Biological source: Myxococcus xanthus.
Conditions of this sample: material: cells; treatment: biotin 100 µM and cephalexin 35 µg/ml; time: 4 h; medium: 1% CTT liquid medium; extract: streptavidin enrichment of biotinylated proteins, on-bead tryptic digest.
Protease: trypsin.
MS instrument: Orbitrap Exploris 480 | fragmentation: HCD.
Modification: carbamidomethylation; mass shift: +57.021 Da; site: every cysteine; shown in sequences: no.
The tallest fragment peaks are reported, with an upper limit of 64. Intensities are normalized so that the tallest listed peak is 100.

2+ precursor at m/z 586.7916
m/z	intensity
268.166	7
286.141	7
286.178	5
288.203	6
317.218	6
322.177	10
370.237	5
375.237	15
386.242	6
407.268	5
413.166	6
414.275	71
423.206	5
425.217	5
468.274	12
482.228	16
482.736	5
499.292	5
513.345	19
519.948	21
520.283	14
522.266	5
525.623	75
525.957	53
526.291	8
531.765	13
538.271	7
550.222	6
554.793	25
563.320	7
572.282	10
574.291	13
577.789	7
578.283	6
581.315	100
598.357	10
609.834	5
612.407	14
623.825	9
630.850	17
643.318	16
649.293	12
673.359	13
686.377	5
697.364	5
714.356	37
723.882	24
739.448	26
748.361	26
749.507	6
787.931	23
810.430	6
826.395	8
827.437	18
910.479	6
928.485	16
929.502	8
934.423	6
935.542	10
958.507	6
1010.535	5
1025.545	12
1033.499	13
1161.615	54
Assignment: M[+15.9949]PTIAAFSYR [very high, 99%]
Formula: C53H81N13O15S; Error: -0.8 ppm; Share of listed intensity explained: 18%; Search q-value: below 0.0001
Annotation: 425.217 -> y3, 554.793 -> precursor-64^2+, 572.282 -> y4, 577.789 -> precursor-18^2+, 578.283 -> precursor-17^2+, 643.318 -> y5, 714.356 -> y6, 748.361 -> b7, 827.437 -> y7, 910.479 -> y8-18, 928.485 -> y8, 1025.545 -> y9